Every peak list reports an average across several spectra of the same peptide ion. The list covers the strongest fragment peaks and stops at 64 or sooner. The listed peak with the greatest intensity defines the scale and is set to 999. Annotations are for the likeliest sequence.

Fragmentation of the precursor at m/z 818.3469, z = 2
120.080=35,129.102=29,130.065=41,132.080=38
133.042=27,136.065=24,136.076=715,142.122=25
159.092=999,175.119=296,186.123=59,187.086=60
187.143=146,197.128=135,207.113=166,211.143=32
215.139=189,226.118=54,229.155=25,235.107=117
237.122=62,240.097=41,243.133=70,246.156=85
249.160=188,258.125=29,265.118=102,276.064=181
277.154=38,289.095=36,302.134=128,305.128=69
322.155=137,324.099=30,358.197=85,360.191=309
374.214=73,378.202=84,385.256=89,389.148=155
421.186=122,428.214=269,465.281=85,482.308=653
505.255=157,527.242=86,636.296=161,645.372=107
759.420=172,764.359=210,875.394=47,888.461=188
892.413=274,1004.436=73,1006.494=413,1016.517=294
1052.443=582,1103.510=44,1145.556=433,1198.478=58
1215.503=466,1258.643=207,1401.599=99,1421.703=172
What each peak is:
133.04: immonium C(cam)
136.08: immonium Y
159.09: immonium W
175.12: y1+
207.11: a2+
235.11: b2+
246.16: y2+
258.13: int AW
289.10: int C[Carbamidomethyl]Q
324.10: int YC[Carbamidomethyl]
374.21: y3+
421.19: b3+
505.26: y4+
636.30: y5+
764.36: y6+
892.41: y7+
1052.44: y8+
1198.48: y9-NH3+
1215.50: y9+
Suggested sequence: YAWYC[Carbamidomethyl]QQMMQAR (confidence 0.99)
PTMs: carbamidomethylation on C5
Chemical formula: C71H102N20O19S3
Matched intensity: 44%
Backbone bonds with an ion: 10 of 11
Protein: Surface composition regulator (glgS, P26649)
Location: 49-60
Organism: Escherichia coli

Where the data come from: The sample was taken from Escherichia coli. Precursor fragmentation: HCD.